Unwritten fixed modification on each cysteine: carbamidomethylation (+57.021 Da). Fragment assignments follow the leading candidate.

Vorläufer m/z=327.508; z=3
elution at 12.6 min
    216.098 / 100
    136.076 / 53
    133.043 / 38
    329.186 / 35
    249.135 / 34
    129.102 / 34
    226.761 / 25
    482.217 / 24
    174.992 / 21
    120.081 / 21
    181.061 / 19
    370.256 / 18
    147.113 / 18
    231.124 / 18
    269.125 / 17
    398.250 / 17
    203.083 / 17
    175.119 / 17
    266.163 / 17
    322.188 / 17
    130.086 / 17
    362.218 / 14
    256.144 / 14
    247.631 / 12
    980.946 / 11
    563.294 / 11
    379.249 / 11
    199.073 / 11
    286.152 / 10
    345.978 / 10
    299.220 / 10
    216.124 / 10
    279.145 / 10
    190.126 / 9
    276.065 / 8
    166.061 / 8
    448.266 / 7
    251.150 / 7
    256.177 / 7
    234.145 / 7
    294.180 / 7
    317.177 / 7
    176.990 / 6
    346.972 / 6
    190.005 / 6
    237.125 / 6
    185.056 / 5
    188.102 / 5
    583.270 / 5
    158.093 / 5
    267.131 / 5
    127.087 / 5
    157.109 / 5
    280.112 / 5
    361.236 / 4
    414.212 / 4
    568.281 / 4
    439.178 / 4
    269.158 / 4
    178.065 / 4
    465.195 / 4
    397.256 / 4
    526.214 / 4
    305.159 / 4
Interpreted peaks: 175.119 [y_1 +R]; 322.188 [y_2 +F]; 482.217 [y_3 +C]; 583.270 [y_4 +T]; 256.177 [b_2 +RV]; 398.250 [b_4 +AA]; 157.109 [y_1-H2O]; 158.093 [y_1-NH3]; 305.159 [y_2-NH3]; 465.195 [y_3-NH3]; 120.081 [b_2-NH3++]; 299.220 [a_3]; 370.256 [a_4]; 133.043 [imm(C(cam))]
Proposed sequence: RVAATCFR
Est. probability: 90%
Runners-up: none found
Monoisotopic mass: 979.5022 Da
Backbone bonds with an ion: 5 of 7
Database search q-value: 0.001
Observed mass: 979.502 Da
Termini: one end was not made by the enzyme
Order taken from the database: R1-V2

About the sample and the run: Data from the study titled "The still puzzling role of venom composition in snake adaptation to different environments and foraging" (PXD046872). The sample: material: venom (pooled per species); extract: in-solution tryptic digest (FASP); setting: wild-caught, Amazon rainforest. Protein cleavage by trypsin. Which instrument? Orbitrap Exploris 480.